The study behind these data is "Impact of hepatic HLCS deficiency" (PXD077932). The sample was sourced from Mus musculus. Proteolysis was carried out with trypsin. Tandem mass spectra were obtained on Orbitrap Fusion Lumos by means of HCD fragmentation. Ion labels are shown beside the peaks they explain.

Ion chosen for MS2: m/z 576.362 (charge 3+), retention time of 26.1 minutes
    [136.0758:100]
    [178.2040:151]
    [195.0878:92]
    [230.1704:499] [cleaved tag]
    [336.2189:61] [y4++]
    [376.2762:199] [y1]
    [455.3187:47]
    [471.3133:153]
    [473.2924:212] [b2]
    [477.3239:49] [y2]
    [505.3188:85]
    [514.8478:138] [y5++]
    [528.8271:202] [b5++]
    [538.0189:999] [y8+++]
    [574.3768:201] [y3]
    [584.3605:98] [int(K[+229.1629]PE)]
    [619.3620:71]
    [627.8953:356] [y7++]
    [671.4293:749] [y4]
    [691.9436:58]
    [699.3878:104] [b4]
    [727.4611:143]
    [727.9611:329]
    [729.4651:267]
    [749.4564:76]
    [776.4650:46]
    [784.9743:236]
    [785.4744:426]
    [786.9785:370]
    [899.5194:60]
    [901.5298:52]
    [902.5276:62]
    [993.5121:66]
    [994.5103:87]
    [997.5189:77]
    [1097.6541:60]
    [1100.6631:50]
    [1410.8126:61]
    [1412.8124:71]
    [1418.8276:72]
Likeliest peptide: DK[+229.1629]PEK[+229.1629]PPTK[+229.1629]
Confidence: confident, 99%
Competing matches: -
Modified residues: a TMT 6/10/11-plex tag on K2, a TMT 6/10/11-plex tag on K5 and a TMT 6/10/11-plex tag on K9; Calculated monoisotopic mass: 1726.0598 Da; Share of listed intensity explained: 53%; Cleavages seen: 7 of 8; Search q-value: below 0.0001; Protein match: Calpastatin (Cast, P51125); Taxon: Mus musculus; Neutral mass: 1726.064 Da